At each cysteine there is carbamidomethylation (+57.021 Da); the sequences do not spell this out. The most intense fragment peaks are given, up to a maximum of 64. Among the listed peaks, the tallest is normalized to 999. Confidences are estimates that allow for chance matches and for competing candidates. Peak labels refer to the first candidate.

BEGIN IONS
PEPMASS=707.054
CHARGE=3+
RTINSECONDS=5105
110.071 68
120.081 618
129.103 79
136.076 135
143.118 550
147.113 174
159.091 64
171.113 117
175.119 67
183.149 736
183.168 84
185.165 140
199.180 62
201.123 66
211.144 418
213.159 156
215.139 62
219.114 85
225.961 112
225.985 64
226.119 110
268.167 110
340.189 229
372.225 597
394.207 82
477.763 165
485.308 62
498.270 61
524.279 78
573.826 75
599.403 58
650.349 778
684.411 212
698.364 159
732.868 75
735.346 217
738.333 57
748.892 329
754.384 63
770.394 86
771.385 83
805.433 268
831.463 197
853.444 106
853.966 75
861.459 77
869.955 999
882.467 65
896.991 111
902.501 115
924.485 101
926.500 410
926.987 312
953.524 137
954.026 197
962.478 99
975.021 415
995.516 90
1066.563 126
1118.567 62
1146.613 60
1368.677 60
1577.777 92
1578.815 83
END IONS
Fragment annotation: 147.113 -> y(1) | 372.225 -> y(3) | 485.308 -> y(4) | 684.411 -> y(6) | 831.463 -> y(7) | 902.501 -> y(8) | 698.364 -> y(13)(2+) | 748.892 -> y(14)(2+) | 805.433 -> y(15)(2+) | 869.955 -> y(16)(2+) | 926.500 -> y(17)(2+) | 975.021 -> y(18)(2+) | 650.349 -> y(18)(3+) | 171.113 -> b(2) | 268.167 -> b(3) | 962.478 -> b(9) | 1146.613 -> b(11) | 129.103 -> y(1)-H2O | 143.118 -> a(2) | 183.149 -> int. LP-CO | 211.144 -> int. LP | 215.139 -> int. IT | 219.114 -> int. AF | 226.119 -> int. PQ | 340.189 -> int. PIE | 120.081 -> imm. F
Call: GLPIEITSEIAAAFAQIPQK plus a sodium ion in place of a proton (+21.982 Da), site not determined
Certainty: 90%

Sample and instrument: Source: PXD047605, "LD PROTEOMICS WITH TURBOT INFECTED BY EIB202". The sample analysed here came from Scophthalmus maximus. Sample conditions: material: liver lipid droplets; time: 48 hours post-injection; treatment: PBS injection (control). The proteins had been digested by trypsin. Run on Q Exactive HF, fragmented with HCD.